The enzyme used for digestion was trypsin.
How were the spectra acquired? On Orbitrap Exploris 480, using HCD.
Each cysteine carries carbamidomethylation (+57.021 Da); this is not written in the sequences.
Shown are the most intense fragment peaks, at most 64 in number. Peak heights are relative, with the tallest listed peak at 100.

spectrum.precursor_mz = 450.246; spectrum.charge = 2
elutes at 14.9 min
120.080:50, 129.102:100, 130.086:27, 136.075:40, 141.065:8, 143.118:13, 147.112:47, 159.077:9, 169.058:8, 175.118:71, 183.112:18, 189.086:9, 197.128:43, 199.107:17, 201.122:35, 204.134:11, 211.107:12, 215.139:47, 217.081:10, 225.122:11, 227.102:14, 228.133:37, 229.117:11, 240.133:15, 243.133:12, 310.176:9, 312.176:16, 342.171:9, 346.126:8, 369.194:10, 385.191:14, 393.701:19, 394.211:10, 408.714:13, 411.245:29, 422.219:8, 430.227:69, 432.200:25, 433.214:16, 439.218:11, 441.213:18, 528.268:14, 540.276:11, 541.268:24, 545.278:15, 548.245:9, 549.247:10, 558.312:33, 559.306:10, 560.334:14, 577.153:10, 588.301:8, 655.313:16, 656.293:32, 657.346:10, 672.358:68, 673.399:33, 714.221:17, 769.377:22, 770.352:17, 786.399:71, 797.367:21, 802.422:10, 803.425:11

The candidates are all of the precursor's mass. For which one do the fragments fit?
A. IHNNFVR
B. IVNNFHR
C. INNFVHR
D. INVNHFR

Best fit: C
b and y ion matches: 3 for A, 4 for B, 9 for C and 5 for D.

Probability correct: 0.99
Fragment annotation: y6 (786.399), y1 (175.118), y5 (672.358), imm F (120.080), b2 (228.133), y4 (558.312), y3 (411.245), y6-NH3 (769.377), y6 2+ (393.701), y2 (312.176), y6-NH3 2+ (385.191), b2-NH3 (211.107), b3 (342.171)